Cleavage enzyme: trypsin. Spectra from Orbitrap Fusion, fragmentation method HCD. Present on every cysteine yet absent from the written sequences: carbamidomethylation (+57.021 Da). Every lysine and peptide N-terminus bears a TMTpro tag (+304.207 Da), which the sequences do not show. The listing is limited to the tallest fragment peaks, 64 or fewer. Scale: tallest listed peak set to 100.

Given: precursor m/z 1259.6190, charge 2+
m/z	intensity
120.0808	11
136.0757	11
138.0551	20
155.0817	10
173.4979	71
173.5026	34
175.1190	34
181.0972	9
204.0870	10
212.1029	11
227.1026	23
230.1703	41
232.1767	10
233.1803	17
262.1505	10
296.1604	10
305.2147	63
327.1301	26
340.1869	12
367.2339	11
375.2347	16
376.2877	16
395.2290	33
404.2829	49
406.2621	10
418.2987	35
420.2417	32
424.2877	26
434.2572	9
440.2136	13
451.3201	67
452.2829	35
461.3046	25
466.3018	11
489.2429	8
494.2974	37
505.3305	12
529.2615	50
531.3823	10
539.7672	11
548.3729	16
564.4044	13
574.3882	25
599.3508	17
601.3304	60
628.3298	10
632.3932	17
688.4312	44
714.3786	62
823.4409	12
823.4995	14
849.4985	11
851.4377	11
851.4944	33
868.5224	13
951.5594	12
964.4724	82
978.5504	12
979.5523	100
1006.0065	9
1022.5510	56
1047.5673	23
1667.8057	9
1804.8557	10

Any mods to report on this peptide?
Nope.

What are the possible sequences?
{"FFDHSGTLVMDAYEPEISR": 0.99}

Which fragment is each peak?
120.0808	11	immonium F
136.0757	11	immonium Y
138.0551	20	unknown
155.0817	10	unknown
173.4979	71	unknown
173.5026	34	unknown
175.1190	34	y1
181.0972	9	unknown
204.0870	10	unknown
212.1029	11	unknown
227.1026	23	unknown
230.1703	41	unknown
232.1767	10	unknown
233.1803	17	unknown
262.1505	10	y2
296.1604	10	unknown
305.2147	63	intact tag
327.1301	26	unknown
340.1869	12	internal-PEI
367.2339	11	unknown
375.2347	16	y3
376.2877	16	unknown
395.2290	33	unknown
404.2829	49	unknown
406.2621	10	unknown
418.2987	35	unknown
420.2417	32	unknown
424.2877	26	a1
434.2572	9	unknown
440.2136	13	unknown
451.3201	67	unknown
452.2829	35	b1
461.3046	25	unknown
466.3018	11	unknown
489.2429	8	unknown
494.2974	37	unknown
505.3305	12	unknown
529.2615	50	unknown
531.3823	10	unknown
539.7672	11	unknown
548.3729	16	unknown
564.4044	13	unknown
574.3882	25	unknown
599.3508	17	b2
601.3304	60	y5
628.3298	10	unknown
632.3932	17	unknown
688.4312	44	unknown
714.3786	62	b3
823.4409	12	a4
823.4995	14	unknown
849.4985	11	unknown
851.4377	11	b4
851.4944	33	unknown
868.5224	13	unknown
951.5594	12	unknown
964.4724	82	y8
978.5504	12	unknown
979.5523	100	unknown
1006.0065	9	unknown
1022.5510	56	unknown
1047.5673	23	unknown
1667.8057	9	y15
1804.8557	10	y16

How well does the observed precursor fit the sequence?
The mass error is +2.5 ppm, as the calculated m/z is 1259.6158.